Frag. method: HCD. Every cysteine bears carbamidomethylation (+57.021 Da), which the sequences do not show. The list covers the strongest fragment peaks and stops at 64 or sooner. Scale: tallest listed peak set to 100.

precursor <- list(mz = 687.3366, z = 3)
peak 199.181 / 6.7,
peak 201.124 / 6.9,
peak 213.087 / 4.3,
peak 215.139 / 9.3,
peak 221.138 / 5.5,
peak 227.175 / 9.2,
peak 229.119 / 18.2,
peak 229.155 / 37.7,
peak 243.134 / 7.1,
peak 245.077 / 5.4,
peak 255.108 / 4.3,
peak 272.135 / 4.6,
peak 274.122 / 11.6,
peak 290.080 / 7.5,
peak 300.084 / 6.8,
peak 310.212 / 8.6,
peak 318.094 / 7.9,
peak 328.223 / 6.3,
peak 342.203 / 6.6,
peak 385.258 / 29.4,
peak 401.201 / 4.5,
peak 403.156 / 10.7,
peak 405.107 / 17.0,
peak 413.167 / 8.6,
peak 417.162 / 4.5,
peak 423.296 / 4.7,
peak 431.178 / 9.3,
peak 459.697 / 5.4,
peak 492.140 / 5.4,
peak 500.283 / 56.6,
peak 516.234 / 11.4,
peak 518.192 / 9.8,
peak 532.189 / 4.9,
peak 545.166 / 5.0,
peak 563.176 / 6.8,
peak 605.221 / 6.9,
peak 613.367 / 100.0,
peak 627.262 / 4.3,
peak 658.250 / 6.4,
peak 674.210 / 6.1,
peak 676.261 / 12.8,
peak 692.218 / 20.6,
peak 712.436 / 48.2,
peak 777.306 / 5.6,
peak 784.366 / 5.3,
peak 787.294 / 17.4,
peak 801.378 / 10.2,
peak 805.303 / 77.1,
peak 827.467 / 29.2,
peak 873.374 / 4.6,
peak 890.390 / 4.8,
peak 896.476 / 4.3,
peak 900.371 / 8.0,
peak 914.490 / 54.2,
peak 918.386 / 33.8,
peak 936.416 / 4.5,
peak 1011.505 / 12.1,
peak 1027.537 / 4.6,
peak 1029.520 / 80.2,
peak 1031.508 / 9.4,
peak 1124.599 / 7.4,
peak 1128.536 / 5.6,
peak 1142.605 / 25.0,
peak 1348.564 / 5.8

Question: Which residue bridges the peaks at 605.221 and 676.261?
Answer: The gap comes to 71.040. The residue that fits is alanine (A), residue mass 71.037.

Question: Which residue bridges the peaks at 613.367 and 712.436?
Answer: Difference 99.069, in line with valine (V) (residue mass 99.068).

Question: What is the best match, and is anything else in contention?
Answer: ICEDSAEILDSDVLDRPL
Probability: 0.99

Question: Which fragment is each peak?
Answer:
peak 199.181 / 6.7 internal-IL-CO,
peak 201.124 / 6.9 internal-LD-CO,
peak 213.087 / 4.3 unknown,
peak 215.139 / 9.3 internal-EI-CO,
peak 221.138 / 5.5 unknown,
peak 227.175 / 9.2 internal-IL,
peak 229.119 / 18.2 internal-LD,
peak 229.155 / 37.7 y2+,
peak 243.134 / 7.1 internal-EI,
peak 245.077 / 5.4 internal-ED,
peak 255.108 / 4.3 unknown,
peak 272.135 / 4.6 internal-DR,
peak 274.122 / 11.6 b2+,
peak 290.080 / 7.5 internal-CE,
peak 300.084 / 6.8 internal-DSD-H2O,
peak 310.212 / 8.6 unknown,
peak 318.094 / 7.9 internal-DSD,
peak 328.223 / 6.3 unknown,
peak 342.203 / 6.6 internal-ILD,
peak 385.258 / 29.4 y3+,
peak 401.201 / 4.5 internal-SAEI,
peak 403.156 / 10.7 unknown,
peak 405.107 / 17.0 internal-CED,
peak 413.167 / 8.6 unknown,
peak 417.162 / 4.5 internal-DSDV,
peak 423.296 / 4.7 unknown,
peak 431.178 / 9.3 internal-LDSD,
peak 459.697 / 5.4 unknown,
peak 492.140 / 5.4 internal-CEDS,
peak 500.283 / 56.6 y4+,
peak 516.234 / 11.4 unknown,
peak 518.192 / 9.8 b4+,
peak 532.189 / 4.9 unknown,
peak 545.166 / 5.0 unknown,
peak 563.176 / 6.8 unknown,
peak 605.221 / 6.9 b5+,
peak 613.367 / 100.0 y5+,
peak 627.262 / 4.3 unknown,
peak 658.250 / 6.4 b6-H2O+,
peak 674.210 / 6.1 unknown,
peak 676.261 / 12.8 b6+,
peak 692.218 / 20.6 unknown,
peak 712.436 / 48.2 y6+,
peak 777.306 / 5.6 a7+,
peak 784.366 / 5.3 unknown,
peak 787.294 / 17.4 b7-H2O+,
peak 801.378 / 10.2 unknown,
peak 805.303 / 77.1 b7+,
peak 827.467 / 29.2 y7+,
peak 873.374 / 4.6 unknown,
peak 890.390 / 4.8 a8+,
peak 896.476 / 4.3 y8-H2O+,
peak 900.371 / 8.0 b8-H2O+,
peak 914.490 / 54.2 y8+,
peak 918.386 / 33.8 b8+,
peak 936.416 / 4.5 unknown,
peak 1011.505 / 12.1 y9-H2O+,
peak 1027.537 / 4.6 unknown,
peak 1029.520 / 80.2 y9+,
peak 1031.508 / 9.4 unknown,
peak 1124.599 / 7.4 y10-H2O+,
peak 1128.536 / 5.6 unknown,
peak 1142.605 / 25.0 y10+,
peak 1348.564 / 5.8 b12+

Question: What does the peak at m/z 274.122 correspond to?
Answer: m/z 274.122 is b2+: the first 2 residues (IC), charge 1+.

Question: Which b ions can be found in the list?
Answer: b2, b4, b5, b6, b7, b8 and b12.

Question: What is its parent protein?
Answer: Transportin-1 (TNPO1, Q92973), residues 163 to 180.

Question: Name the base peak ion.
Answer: m/z 613.367, ion y5+, the last 5 residues (LDRPL), charge 1+.